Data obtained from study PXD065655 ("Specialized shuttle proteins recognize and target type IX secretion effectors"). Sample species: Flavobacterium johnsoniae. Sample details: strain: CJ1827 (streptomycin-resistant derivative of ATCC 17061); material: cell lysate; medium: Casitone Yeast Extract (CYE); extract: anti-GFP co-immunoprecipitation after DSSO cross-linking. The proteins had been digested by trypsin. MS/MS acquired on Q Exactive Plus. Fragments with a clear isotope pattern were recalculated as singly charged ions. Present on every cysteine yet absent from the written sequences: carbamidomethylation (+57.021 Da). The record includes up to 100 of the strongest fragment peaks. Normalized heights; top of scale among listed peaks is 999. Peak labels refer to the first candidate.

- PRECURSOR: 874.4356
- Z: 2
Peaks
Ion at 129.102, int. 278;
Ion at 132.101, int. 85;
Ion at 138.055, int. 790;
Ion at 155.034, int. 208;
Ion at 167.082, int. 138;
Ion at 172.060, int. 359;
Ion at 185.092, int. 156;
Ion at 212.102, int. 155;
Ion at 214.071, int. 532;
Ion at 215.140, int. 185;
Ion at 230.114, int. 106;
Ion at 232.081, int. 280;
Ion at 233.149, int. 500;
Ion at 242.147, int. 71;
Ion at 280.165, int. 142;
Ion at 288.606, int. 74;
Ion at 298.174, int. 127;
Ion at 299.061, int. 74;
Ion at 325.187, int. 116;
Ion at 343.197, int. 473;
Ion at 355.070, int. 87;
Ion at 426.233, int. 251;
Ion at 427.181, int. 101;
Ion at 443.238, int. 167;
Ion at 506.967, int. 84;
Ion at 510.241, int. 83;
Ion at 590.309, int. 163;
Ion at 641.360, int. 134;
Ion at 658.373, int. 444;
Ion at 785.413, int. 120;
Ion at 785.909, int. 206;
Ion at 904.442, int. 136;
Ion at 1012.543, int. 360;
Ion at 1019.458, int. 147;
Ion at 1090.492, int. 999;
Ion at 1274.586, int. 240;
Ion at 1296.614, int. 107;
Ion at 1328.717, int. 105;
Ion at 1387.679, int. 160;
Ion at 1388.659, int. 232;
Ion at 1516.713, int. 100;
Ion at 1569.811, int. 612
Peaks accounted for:
y1: 132.101
y2-H2O: 215.140
y2: 233.149
int. PSL-H2O: 280.165
int. PSL: 298.174
y3-H2O: 343.197
int. PSLQ: 426.233
b3: 443.238
b8++: 510.241
b4: 590.309
y6-NH3: 641.360
y6: 658.373
b7: 904.442
b8: 1019.458
b9: 1090.492
b11: 1274.586
b12: 1387.679
Top hit: KQWFGQEDAPSLQTL
Est. probability: 99%
Modifications: none
Calculated mass: 1746.8577 Da
Precursor mass error: -0.6 ppm
Intensity explained: 45%
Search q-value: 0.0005
From protein: Type IX secretion system membrane protein, PorP/SprF family (SAMN05444388_101236, A0A1M5G4C5)
Position in protein: 57-71
Species: Flavobacterium johnsoniae
Termini: one end was not made by the enzyme